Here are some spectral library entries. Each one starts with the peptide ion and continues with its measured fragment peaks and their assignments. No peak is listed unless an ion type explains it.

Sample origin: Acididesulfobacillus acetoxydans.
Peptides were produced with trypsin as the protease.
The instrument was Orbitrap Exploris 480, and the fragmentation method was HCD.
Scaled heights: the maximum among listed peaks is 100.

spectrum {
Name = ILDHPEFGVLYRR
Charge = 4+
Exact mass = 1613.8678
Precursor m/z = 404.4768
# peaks
110.072=25% <imm H>
120.082=10% <imm F>
175.120=8% <y1>
199.182=7% <a2>
225.100=7% <internal DH-CO>
253.095=16% <internal DH>
366.179=8% <internal LDH>
425.234=14% <y10+++>
425.568=15% <y10+++ iso1>
455.771=15% <y7++>
463.576=10% <y11+++>
501.270=14% <y12+++>
501.602=17% <y12+++ iso1>
520.292=6% <y8++>
520.794=8% <y8++ iso1>
560.305=7% <y9-NH3++>
568.818=100% <y9++>
637.347=4% <y10++>
637.853=5% <y10++ iso1>
}
Estimated confidence: confident

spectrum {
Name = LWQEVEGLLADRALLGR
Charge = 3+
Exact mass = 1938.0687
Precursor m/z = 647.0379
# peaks
101.072=6% <imm Q>
102.056=4% <imm E>
159.092=10% <imm W>
175.121=3% <y1>
201.125=6% <internal EV-CO>
229.118=2% <internal EV>
258.111=3% <internal QE>
272.178=22% <a2>
300.172=24% <b2>
315.146=5% <internal WQ>
343.231=5% <y6++>
428.230=4% <b3>
436.259=3% <y8++>
492.806=4% <y9++>
549.351=2% <y10++>
577.855=25% <y11++>
642.380=21% <y12++>
685.454=3% <y6>
691.914=26% <y13++>
747.427=6% <y14-H2O++>
756.435=44% <y14++>
756.936=47% <y14++ iso1>
811.450=14% <y15-H2O++>
811.952=41% <y15-NH3++>
820.465=100% <y15++>
913.502=9% <y16++>
}
Estimated confidence: confident

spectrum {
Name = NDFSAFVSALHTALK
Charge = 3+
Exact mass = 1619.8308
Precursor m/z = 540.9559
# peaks
110.072=8% <imm H>
120.081=100% <imm F>
129.103=16% <y1-H2O>
130.087=7% <y1-NH3>
131.083=7% <internal SA-CO>
147.113=20% <y1>
159.078=6% <internal SA>
191.119=17% <internal AF-CO>
202.083=26% <a2>
207.114=5% <internal FS-CO>
213.054=6% <b2-NH3>
217.099=9% <internal FS-H2O>
219.115=16% <internal AF>
219.151=19% <internal FV-CO>
230.078=35% <b2>
235.110=12% <internal FS>
247.147=5% <internal FV>
288.137=14% <internal FSA-H2O>
306.146=25% <internal FSA>
341.719=6% <y6++>
360.122=7% <b3-NH3>
377.147=13% <b3>
405.217=6% <internal SAFV>
420.751=14% <y8++>
432.287=12% <y4>
470.290=15% <y9++>
543.822=15% <y10++>
569.342=23% <y5>
579.343=13% <y11++>
613.851=6% <y12-H2O++>
622.859=7% <y12++>
623.357=8% <y12++ iso1>
682.427=16% <y6>
696.391=5% <y13++>
753.466=23% <y7>
822.497=6% <y8-H2O>
840.497=86% <y8>
921.557=5% <y9-H2O>
939.568=36% <y9>
1086.642=17% <y10>
}
Estimated confidence: confident

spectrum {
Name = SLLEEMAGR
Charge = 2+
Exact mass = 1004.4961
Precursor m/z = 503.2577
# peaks
102.056=9% <imm E>
173.129=97% <a2>
175.121=19% <y1>
201.125=84% <b2>
215.141=15% <internal LE-CO>
232.142=7% <y2>
243.138=15% <internal LE>
303.180=11% <y3>
314.207=5% <b3>
434.216=18% <y4>
545.249=6% <y5-H2O>
563.263=61% <y5>
674.297=13% <y6-H2O>
692.307=85% <y6>
805.392=100% <y7>
}
Estimated confidence: confident